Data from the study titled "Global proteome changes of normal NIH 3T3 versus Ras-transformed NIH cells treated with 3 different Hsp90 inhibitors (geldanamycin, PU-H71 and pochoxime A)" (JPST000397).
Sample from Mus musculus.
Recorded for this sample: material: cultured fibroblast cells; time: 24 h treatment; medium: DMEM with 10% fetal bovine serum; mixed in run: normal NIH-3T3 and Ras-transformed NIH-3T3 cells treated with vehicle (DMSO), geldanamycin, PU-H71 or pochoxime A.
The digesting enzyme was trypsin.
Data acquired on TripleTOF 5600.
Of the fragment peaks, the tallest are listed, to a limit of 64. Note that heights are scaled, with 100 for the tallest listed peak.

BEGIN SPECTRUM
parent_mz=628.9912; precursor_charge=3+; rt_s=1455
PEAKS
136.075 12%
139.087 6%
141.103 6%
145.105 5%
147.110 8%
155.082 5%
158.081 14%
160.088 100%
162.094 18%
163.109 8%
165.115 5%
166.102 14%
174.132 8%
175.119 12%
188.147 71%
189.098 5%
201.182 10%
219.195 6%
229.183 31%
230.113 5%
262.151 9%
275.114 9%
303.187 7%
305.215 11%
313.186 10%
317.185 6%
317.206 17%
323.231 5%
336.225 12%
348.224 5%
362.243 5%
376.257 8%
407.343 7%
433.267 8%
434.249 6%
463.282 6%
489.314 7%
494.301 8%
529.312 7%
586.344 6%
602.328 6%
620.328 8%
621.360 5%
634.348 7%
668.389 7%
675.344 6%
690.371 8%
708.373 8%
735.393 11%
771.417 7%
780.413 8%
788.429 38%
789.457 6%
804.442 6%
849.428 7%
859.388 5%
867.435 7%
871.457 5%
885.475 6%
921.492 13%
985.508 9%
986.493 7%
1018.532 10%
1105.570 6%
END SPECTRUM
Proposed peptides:
  [iTRAQ8plex]-GTTSESPSVTQLSMR | 0.90
Mods: an iTRAQ 8-plex tag on the N-terminus | Chemical formula: C70[13C]7H133N22[15N]O29S | Mass error: -2.5 ppm | Bond coverage: 6 of 14 | From protein: Nuclear receptor coactivator 7 (Ncoa7, Q6DFV7) | Residues: 384-398 | Protein's organism: Mus musculus | Stretches of unproven order: G1-T2, T3-E5, S8-V9, T10-M14
Fragment matches: y1 175.119; y6 735.393; y8 921.492; y9 1018.532; y10 1105.570; b2 463.282; b5 780.413; b6 867.435; b6-H2O 849.428; intact tag 305.215